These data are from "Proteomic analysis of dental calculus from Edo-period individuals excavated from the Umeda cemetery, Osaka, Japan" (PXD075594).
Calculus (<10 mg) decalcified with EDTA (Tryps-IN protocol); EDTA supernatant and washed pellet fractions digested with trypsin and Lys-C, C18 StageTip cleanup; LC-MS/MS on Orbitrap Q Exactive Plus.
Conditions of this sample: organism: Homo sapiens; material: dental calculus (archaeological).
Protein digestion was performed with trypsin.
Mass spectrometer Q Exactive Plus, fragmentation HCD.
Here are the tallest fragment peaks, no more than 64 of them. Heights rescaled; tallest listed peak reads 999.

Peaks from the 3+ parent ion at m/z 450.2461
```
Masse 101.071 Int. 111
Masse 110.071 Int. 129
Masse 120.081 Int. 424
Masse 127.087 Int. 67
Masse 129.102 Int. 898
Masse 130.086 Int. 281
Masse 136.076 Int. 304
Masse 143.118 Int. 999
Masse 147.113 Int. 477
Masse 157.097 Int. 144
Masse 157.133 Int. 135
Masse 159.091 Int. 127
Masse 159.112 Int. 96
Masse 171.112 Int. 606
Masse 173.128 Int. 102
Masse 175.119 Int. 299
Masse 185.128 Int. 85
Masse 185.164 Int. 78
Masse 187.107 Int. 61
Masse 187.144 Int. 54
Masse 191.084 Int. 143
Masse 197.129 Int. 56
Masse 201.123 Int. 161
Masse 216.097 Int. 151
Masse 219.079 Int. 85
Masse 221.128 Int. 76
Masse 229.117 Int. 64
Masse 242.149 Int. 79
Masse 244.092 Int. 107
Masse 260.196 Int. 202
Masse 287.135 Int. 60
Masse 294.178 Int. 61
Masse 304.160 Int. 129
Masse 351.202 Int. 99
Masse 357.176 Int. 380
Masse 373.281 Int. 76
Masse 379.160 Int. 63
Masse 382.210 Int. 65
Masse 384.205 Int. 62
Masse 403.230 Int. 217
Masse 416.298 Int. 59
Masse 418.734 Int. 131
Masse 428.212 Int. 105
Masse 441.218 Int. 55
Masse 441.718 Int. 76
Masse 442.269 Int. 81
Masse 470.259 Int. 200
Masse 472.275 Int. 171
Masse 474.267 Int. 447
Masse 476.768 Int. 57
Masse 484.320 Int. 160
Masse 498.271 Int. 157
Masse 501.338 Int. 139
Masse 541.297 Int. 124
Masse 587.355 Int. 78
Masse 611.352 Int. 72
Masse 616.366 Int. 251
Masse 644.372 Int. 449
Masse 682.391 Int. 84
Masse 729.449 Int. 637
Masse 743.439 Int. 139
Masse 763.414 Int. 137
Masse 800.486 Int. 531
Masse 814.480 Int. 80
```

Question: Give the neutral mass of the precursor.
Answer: Multiplying (m/z − 1.00728) by 3 gives a neutral mass of 1347.716 Da.

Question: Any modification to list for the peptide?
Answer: Yes, modified as follows: deamidation on Q12.

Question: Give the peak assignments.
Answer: y(1) +R (175.119) | y(2) +Q[Deamidated] (304.160) | y(3) +V (403.230) | y(4) +A (474.267) | y(5) +L (587.355) | y(5)^2 (294.178) | y(6) +G (644.372) | y(7) +V (743.439) | y(8) +A (814.480) | b(2) +GV (157.097) | y(2)-NH3 (287.135) | a(2) (129.102) | internal-GLA (242.149) | internal-TNY (379.160) | immonium Y (136.076)

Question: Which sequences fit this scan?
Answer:
1) GVTNYAVGLAVQ[Deamidated]R, 99%

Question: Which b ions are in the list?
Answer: b2.

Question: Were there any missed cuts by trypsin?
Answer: None present.